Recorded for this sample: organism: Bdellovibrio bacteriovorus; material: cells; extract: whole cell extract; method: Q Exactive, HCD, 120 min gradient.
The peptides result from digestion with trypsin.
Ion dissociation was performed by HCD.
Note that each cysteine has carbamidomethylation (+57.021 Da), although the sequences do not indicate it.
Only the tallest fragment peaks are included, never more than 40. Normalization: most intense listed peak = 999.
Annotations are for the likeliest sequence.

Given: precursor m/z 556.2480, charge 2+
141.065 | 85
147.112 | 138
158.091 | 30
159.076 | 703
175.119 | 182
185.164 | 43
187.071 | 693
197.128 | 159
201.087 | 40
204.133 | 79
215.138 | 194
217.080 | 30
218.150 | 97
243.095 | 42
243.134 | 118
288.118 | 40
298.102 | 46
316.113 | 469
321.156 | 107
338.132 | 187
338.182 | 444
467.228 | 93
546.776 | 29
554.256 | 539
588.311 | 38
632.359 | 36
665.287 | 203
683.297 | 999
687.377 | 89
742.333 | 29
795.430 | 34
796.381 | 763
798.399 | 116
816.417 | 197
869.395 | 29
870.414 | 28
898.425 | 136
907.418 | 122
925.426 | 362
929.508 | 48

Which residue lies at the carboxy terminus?
R (arginine).

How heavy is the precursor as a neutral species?
The expression (m/z − 1.00728) × 2 evaluates to 1110.481 Da.

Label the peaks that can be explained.
175.119 y(1) +R
338.182 y(2) +Y
467.228 y(3) +E
554.256 y(4) +S
683.297 y(5) +E
796.381 y(6) +I
925.426 y(7) +E
187.071 b(2) +DA
316.113 b(3) +E
158.091 y(1)-NH3
321.156 y(2)-NH3
665.287 y(5)-H2O
907.418 y(7)-H2O
298.102 b(3)-H2O
159.076 a(2)
288.118 a(3)
201.087 int AE
215.138 int EI-CO
217.080 int ES
243.134 int EI

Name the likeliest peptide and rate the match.
DAEIESEYR
Confidence: firm, 99%

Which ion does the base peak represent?
The peak at m/z 683.297 is the ion y(5), which here means the last 5 residues (ESEYR), charge 1+.